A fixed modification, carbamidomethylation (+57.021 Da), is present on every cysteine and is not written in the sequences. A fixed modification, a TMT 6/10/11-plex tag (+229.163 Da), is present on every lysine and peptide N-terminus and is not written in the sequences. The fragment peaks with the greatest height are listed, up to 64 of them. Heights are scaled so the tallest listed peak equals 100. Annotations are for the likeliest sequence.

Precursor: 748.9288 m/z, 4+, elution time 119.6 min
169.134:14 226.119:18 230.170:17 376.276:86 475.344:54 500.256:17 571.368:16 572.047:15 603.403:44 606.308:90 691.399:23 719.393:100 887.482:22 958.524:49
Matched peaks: b4 (719.393), b3 (606.308), y1 (376.276), y2 (475.344), b7 (958.524), y3 (603.403), a4 (691.399), b6 (887.482), PQ internal (226.119), whole tag (230.170)
Likeliest peptide: DFNLPAALETPVLNVPQLDLQVK (confidence 0.90)
Modified residues: only the fixed ones
Chemical formula: C132[13C]8H228N30[15N]2O39
Theoretical neutral mass: 2991.7051 Da
Matched intensity: 89%
Cleavages seen: 7 of 22
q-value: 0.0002
Species: Danio rerio
Observed mass: 2991.686 Da
Order not shown by the fragments: D1-N3, P5-A6, L8-L20

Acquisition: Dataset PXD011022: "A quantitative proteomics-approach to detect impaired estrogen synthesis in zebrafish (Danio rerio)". This sample is of Danio rerio origin. Zebrafish were exposed for 21 days to the aromatase inhibitor fadrozole at 0, 0.1, 1 and 10 µg/L in a fish short-term reproduction assay to link aromatase inhibition with reproductive effects. Liver and gonad proteomes of each sex were quantified by TMT-6plex, with the dose groups and replicates pooled into one multiplexed run per tissue. The peptides result from digestion with trypsin. What were the spectra measured on? Q Exactive.